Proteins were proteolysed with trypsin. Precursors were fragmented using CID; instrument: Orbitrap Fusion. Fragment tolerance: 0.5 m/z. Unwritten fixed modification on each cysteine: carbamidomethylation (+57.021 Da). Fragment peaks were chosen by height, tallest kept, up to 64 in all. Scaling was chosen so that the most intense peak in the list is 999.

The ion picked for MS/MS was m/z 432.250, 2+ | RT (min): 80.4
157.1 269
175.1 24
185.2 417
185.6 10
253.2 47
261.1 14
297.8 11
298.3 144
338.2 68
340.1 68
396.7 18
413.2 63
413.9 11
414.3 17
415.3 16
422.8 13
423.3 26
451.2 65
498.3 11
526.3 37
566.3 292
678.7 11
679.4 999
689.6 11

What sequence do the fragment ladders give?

The precursor has m/z 432.250 and charge 2+, which gives a neutral mass of 862.485 Da.

y series, read from the C-terminus, beginning at water plus a proton (19.018):
y1 175.1: +156.1 = R
y2 338.2: +163.1 = Y
y3 451.2: +113.0 = L/I
y4 566.3: +115.1 = D
y5 679.4: +113.1 = L/I
Gap from the last y ion to MH+: 184.1 = a gap, perhaps A + L/I, or P + S

Reading the b ions from the N-terminus, with a proton (1.007) as the start:
b2 185.2: +184.2 = a gap, perhaps A + L/I, or P + S
b3 298.3: +113.1 = L/I
b4 413.2: +114.9 = D
b5 526.3: +113.1 = L/I
End of the b ladder to MH+ - H2O: 319.2 = a gap, perhaps R + Y

Result: <184.2>LDLYR, incomplete where a mass is shown. Mass does not tell L from I, so L stands for either.

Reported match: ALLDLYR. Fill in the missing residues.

AL accounts for the 184.2 gap (calc. 184.121).
Total: 862.491 Da calculated, 862.485 Da from the precursor.

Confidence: 0.99
Labelled peaks: a2 or y1-H2O 157.1 | y1 175.1 | b2 185.2 | b3 298.3 | y2 338.2 | y5++ 340.1 | b4 413.2 | parent-H2O++ 423.3 | y3 451.2 | b5 526.3 | y4 566.3 | y5 679.4